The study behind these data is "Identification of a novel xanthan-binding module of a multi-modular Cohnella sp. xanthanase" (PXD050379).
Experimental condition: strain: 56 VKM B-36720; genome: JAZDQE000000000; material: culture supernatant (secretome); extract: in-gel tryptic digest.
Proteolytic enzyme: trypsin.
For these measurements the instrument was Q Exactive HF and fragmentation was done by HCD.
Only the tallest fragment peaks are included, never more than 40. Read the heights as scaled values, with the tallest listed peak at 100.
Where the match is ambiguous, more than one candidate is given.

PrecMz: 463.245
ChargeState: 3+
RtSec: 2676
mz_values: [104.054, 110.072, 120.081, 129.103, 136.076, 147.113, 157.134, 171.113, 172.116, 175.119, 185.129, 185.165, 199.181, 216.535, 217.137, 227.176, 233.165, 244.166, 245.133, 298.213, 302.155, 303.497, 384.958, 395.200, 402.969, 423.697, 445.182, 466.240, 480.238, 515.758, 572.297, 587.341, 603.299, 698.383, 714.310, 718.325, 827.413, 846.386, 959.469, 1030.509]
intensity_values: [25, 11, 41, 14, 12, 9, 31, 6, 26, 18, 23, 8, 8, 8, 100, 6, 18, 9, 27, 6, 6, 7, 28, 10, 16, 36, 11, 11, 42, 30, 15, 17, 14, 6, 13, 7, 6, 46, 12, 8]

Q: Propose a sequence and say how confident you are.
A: MIIAIGADHAGYR
Certainty: 99%

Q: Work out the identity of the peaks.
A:
- a(2), 217.137
- y(8), 846.386
- y(9)++, 480.238
- y(8)++, 423.697
- internal IA-CO, 157.134
- y(10)++, 515.758
- b(2), 245.133
- imm. M, 104.054
- internal IA, 185.129
- y(1), 175.119
- y(11)++, 572.297
- y(5), 603.299
- imm. Y, 136.076
- y(9), 959.469
- y(4), 466.240
- imm. H, 110.072
- y(3), 395.200
- internal II-CO, 199.181
- y(10), 1030.509
- y(6), 718.325
- internal IG, 171.113
- internal II, 227.176
- internal IIA, 298.213
- y(5)++, 302.155

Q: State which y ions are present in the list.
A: y1, y3, y4, y5, y6, y8, y9, y10 and y11.

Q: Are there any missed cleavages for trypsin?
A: None were missed.

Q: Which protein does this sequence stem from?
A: Ribose 5-phosphate isomerase B (rpiB, A0ABT6TTQ2, Cohnella hashimotonis), residues 1 to 13.

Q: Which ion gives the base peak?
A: m/z 217.137 = a(2); the first 2 residues (MI), charge 1+, minus CO.